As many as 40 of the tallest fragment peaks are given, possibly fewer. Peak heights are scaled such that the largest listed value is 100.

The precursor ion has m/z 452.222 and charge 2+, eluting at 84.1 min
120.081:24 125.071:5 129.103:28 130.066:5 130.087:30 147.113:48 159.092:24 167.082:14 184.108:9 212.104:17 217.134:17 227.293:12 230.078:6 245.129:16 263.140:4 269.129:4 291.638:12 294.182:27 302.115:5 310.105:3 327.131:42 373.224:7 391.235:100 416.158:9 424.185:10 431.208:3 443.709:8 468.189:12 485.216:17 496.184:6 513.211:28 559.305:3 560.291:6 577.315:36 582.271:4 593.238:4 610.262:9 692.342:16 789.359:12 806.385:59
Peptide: PNDWPFK
Match confidence: 0.99
Molecular formula: C44H58N10O11; Intensity explained: 89%; Bond coverage: 6 of 6; Termini: one end was not made by the enzyme; Order not shown by the fragments: none
Marked peaks: [(391.235, "y3"), (806.385, "y6"), (147.113, "y1"), (327.131, "b3"), (577.315, "y4"), (130.087, "y1-NH3"), (129.103, "y1-H2O"), (513.211, "b4"), (294.182, "y2"), (159.092, "W immonium"), (120.081, "F immonium"), (485.216, "a4"), (212.104, "b2"), (217.134, "int. PF-CO"), (245.129, "int. PF"), (692.342, "y5"), (789.359, "y6-NH3"), (184.108, "a2"), (610.262, "b5"), (416.158, "int. NDW"), (443.709, "precursor-NH3++"), (373.224, "y3-H2O"), (496.184, "b4-NH3"), (230.078, "int. ND"), (560.291, "y4-NH3"), (302.115, "int. DW"), (593.238, "b5-NH3"), (582.271, "a5"), (559.305, "y4-H2O"), (310.105, "b3-NH3"), (431.208, "int. WPF")]

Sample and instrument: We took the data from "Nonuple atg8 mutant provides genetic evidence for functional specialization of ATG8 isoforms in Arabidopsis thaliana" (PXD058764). Biological source: Arabidopsis thaliana. Proteins were cut into peptides with trypsin. These are HCD spectra acquired on Orbitrap Exploris 480.